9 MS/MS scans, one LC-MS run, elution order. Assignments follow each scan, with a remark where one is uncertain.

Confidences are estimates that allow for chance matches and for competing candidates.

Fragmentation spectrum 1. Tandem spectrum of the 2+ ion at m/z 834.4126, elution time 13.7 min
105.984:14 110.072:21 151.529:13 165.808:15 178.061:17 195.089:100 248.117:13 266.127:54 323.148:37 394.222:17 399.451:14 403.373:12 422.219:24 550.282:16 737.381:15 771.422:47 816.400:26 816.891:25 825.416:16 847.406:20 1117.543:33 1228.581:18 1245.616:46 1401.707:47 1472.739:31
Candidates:
1) GHAGVQGNVSAETHFR picked at isotope +1 (very likely, 90%)
PTMs: none | Theoretical neutral mass: 1665.7972 Da
Peak annotations: 110.072: H immonium; 195.089: b(2); 248.117: b(3)-H2O; 266.127: b(3); 323.148: b(4); 394.222: a(5); 422.219: b(5); 550.282: b(6); 825.416: p-NH3^2; 847.406: y(7); 1117.543: y(10); 1228.581: y(11)-NH3; 1245.616: y(11); 1401.707: y(13); 1472.739: y(14)

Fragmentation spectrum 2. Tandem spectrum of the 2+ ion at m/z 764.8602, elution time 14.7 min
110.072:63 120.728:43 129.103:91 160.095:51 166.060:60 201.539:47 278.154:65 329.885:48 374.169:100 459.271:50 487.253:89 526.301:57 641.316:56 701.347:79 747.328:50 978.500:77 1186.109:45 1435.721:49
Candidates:
1) ASN(+0.98)NYSLHDIHEK (toss-up, 50%)
2) ASNN(+0.98)YSLHDIHEK (long shot, 15%)
Peak annotations, taking the likeliest candidate: 110.072: H immonium; 129.103: y(1)-H2O; 526.301: y(4); 641.316: y(5); 978.500: y(8)

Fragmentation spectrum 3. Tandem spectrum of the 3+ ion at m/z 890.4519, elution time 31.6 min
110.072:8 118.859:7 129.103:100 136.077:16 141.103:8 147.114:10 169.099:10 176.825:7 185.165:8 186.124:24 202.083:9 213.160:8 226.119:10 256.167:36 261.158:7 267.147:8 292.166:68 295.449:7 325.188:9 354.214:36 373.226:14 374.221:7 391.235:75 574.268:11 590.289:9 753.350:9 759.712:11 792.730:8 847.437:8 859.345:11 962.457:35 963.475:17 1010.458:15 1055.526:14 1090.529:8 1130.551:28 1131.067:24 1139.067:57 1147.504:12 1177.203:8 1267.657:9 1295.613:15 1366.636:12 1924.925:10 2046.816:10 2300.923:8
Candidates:
1) YKVPAGKPLNSFAFHEQYQNSNK picked at isotope +2 (very likely, 90%)
PTMs: none | Theoretical neutral mass: 2666.3241 Da
Peak annotations: 110.072: H immonium; 129.103: y(1)-H2O; 136.077: Y immonium; 141.103: int. PA-CO; 147.114: y(1); 169.099: int. PA; 186.124: int. GK; 202.083: int. NS; 226.119: int. PAG; 261.158: y(2); 292.166: b(2); 325.188: int. PLN; 354.214: int. PAGK; 373.226: b(3)-H2O; 391.235: b(3); 574.268: y(9)^2; 590.289: y(5); 753.350: y(6); 759.712: y(20)^3; 792.730: y(21)^3; 962.457: y(16)^2; 1010.458: y(8); 1090.529: y(19)^2; 1130.551: y(20)-NH3^2; 1139.067: y(20)^2; 1147.504: y(9)

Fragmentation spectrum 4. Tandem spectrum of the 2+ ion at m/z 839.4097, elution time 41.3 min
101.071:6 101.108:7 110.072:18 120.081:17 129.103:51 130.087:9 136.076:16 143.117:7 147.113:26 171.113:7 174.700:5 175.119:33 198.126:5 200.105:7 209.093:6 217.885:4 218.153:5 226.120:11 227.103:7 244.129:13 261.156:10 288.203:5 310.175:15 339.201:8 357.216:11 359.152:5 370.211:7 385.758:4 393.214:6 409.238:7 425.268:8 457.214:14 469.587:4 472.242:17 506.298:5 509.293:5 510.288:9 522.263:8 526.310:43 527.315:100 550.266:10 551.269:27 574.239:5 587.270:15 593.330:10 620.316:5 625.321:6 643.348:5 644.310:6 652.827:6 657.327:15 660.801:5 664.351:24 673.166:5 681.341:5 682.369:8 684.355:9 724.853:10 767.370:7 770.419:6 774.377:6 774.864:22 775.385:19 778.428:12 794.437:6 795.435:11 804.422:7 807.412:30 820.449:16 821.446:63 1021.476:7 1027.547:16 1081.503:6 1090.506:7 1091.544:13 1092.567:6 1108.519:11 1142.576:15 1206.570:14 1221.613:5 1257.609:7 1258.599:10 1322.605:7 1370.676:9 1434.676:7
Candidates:
1) KDIDN(+0.98)GYTLSLM(+15.99)YK (near certain, 99%)
PTMs: deamidation on N5 and oxidation on M12 | Theoretical neutral mass: 1676.7967 Da
Peak annotations: 101.108: a(1); 129.103: y(1)-H2O; 130.087: y(1)-NH3; 136.076: Y immonium; 147.113: y(1); 226.120: b(2)-H2O; 227.103: b(2)-NH3; 244.129: b(2); 310.175: y(2); 339.201: b(3)-H2O; 357.216: b(3); 393.214: y(3)-CH4SO; 457.214: y(3); 472.242: b(4); 506.298: y(4)-CH4SO; 587.270: b(5); 593.330: y(5)-CH4SO; 657.327: y(5); 770.419: y(6); 807.412: p-CH4SO^2; 1021.476: b(9); 1027.547: y(9)-CH4SO; 1090.506: b(10)-H2O; 1091.544: y(9); 1108.519: b(10); 1142.576: y(10)-CH4SO; 1206.570: y(10); 1221.613: b(11); 1257.609: y(11)-CH4SO; 1434.676: y(12)

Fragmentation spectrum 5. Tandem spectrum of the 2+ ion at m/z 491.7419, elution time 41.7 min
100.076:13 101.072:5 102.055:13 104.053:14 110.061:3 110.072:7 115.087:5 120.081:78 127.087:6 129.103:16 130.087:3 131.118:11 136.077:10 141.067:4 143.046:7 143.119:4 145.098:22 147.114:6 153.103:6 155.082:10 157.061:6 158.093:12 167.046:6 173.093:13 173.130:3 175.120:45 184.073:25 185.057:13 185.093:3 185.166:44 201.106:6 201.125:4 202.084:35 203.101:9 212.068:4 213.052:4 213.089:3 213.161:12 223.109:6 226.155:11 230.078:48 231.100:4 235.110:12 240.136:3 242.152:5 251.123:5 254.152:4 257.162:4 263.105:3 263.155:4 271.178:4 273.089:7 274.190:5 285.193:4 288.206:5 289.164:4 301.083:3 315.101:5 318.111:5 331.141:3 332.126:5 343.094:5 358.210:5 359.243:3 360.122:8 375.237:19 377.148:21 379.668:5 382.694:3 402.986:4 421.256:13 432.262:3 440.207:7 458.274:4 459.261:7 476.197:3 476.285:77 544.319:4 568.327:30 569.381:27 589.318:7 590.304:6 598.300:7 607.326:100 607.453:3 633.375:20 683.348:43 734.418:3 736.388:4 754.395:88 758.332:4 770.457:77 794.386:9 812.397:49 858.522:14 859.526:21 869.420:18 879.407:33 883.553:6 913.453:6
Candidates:
1) NNADFFVR (near certain, 99%)
PTMs: none | Theoretical neutral mass: 981.4668 Da
Peak annotations: 120.081: F immonium; 158.093: y(1)-NH3; 175.120: y(1); 212.068: b(2)-NH3; 257.162: y(2)-NH3; 274.190: y(2); 421.256: y(3); 568.327: y(4); 683.348: y(5); 736.388: y(6)-H2O; 754.395: y(6)

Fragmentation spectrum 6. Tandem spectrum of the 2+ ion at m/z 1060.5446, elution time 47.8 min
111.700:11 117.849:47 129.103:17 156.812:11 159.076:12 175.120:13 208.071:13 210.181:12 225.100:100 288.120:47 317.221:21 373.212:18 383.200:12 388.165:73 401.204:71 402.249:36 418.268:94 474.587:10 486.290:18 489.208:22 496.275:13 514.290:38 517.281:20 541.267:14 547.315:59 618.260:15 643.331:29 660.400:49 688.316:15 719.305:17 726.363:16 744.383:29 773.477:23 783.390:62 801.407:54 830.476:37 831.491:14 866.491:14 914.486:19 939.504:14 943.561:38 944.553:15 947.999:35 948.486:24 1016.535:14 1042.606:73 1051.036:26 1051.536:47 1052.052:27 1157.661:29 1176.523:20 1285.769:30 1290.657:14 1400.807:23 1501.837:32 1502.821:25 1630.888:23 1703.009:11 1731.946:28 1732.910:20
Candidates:
1) SHYTETDKDVITLVDLNR picked at isotope +1 (near certain, 99%)
PTMs: none | Theoretical neutral mass: 2118.0593 Da
Peak annotations: 175.120: y(1); 225.100: b(2); 388.165: b(3); 402.249: y(3); 489.208: b(4); 517.281: y(4); 618.260: b(5); 719.305: b(6); 830.476: y(7); 939.504: y(16)-NH3^2; 943.561: y(8); 947.999: y(16)^2; 1016.535: y(17)^2; 1051.036: p-H2O^2; 1051.536: p-NH3^2; 1157.661: y(10); 1176.523: b(10); 1285.769: y(11); 1400.807: y(12); 1501.837: y(13); 1630.888: y(14); 1731.946: y(15)

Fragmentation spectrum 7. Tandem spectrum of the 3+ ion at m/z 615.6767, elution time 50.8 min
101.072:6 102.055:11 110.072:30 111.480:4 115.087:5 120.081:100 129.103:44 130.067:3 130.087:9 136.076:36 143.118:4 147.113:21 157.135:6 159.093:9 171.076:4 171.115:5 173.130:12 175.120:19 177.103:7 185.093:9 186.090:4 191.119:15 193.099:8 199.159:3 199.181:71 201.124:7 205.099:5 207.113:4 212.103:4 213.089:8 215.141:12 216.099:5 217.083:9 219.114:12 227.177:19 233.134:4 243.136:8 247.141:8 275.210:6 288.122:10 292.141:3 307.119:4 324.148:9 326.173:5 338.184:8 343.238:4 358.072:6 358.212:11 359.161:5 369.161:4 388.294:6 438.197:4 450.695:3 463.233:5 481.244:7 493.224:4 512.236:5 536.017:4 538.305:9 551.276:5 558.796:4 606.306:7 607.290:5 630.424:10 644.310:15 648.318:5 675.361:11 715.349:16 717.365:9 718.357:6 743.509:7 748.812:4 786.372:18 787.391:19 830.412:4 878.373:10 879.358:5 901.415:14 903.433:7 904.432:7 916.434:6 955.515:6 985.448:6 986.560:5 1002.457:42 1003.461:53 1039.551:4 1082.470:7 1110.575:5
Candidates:
1) WHNITYTNAIEILKK picked at isotope +1 (very likely, 90%)
PTMs: none | Theoretical neutral mass: 1842.9992 Da
Peak annotations: 102.055: E immonium; 110.072: H immonium; 129.103: y(1)-H2O; 130.087: y(1)-NH3; 136.076: Y immonium; 147.113: y(1); 159.093: W immonium; 275.210: y(2); 324.148: b(2); 388.294: y(3); 438.197: b(3); 551.276: b(4); 630.424: y(5); 743.509: y(6); 916.434: b(7)

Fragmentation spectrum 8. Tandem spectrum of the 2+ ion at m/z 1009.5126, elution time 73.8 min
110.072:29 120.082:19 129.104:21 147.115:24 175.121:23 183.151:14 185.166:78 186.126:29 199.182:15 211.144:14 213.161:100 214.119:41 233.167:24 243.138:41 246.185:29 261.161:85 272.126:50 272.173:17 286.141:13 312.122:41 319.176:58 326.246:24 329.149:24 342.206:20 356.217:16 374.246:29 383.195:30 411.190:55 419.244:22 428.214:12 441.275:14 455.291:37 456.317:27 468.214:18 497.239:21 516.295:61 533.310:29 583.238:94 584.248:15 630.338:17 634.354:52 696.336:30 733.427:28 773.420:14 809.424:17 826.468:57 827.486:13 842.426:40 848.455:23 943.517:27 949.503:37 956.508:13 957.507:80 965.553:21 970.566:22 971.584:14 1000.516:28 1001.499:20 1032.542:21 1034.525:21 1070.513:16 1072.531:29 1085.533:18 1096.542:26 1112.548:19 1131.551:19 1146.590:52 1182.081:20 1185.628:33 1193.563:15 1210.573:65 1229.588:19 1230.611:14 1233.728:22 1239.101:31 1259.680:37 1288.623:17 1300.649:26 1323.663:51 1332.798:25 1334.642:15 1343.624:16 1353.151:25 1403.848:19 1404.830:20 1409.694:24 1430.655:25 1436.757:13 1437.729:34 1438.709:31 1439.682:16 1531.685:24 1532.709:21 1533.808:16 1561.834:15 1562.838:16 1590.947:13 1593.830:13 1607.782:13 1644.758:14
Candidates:
1) LFILTSNNN(+0.98)GTPYYFPR (likely, 75%)
2) LFILTSNN(+0.98)NGTPYYFPR (long shot, 10%)
These differ only in where the modification sits.
Peak annotations, taking the likeliest candidate: 120.082: F immonium; 175.121: y(1); 233.167: a(2); 261.161: b(2); 272.173: y(2); 374.246: b(3); 419.244: y(3); 842.426: y(6); 1000.516: p-H2O^2; 1001.499: b(9)-NH3; 1229.588: y(10); 1343.624: y(11); 1430.655: y(12); 1531.685: y(13); 1644.758: y(14)

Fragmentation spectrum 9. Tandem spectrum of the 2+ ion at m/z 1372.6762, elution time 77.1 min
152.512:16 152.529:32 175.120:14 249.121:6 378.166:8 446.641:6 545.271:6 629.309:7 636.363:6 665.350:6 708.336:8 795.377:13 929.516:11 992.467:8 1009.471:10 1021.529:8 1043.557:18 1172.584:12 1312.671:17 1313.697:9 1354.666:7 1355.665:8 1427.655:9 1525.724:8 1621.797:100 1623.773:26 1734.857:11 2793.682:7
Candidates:
1) GQGALGYAQYLPPDQYLISEEQFR picked at isotope +1 (very likely, 90%)
PTMs: none | Theoretical neutral mass: 2742.3289 Da
Peak annotations: 175.120: y(1); 629.309: b(7)-H2O; 708.336: y(5); 795.377: y(6); 992.467: b(10)-NH3; 1009.471: b(10); 1021.529: y(8); 1312.671: y(10); 1427.655: y(11); 1621.797: y(13); 1734.857: y(14)

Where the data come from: The sample material stems from Saccharomyces cerevisiae. The study screens AMPylated (and phosphorylated) proteins in yeast mitochondria from wild-type cells and cells lacking the SelO-family AMPylase Fmp40. Percoll-purified mitochondria from both strains were analysed label-free, alongside Trx3-myc pull-downs from both backgrounds. A role for Atp16 serine 29 modification in ATP synthase coupling was then tested with point mutants. The peptides come from proteins digested with trypsin. Fragmentation mode: HCD.